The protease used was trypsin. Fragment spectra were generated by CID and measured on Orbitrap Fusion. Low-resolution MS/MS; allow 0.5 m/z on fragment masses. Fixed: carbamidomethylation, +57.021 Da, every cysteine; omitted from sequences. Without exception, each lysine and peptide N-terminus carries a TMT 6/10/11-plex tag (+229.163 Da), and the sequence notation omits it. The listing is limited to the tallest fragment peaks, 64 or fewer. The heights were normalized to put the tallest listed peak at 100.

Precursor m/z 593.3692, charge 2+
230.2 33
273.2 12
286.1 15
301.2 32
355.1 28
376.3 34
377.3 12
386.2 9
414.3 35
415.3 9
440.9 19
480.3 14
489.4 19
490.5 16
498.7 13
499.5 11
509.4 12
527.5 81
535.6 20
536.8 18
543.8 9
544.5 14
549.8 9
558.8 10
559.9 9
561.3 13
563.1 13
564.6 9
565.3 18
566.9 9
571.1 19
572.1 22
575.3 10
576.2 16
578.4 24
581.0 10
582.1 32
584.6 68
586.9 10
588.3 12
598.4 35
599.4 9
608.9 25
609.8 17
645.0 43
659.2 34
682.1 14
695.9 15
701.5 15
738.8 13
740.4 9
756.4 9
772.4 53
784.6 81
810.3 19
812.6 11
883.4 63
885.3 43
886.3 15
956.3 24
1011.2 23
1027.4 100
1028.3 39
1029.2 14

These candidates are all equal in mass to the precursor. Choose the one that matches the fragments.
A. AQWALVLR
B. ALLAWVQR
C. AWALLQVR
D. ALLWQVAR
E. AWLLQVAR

(B)

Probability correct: 0.99
Assignments:
| m/z | ion |
|---|---|
| 273.2 | a1 |
| 301.2 | b1 |
| 386.2 | a2 |
| 414.3 | b2 |
| 415.3 | b2 13C |
| 509.4 | b3-H2O |
| 527.5 | b3 |
| 584.6 | parent-H2O²⁺ |
| 588.3 | y4 |
| 598.4 | b4 |
| 599.4 | b4 13C |
| 659.2 | y5 |
| 772.4 | y6 |
| 784.6 | b5 |
| 883.4 | b6 |
| 885.3 | y7 |
| 886.3 | y7 13C |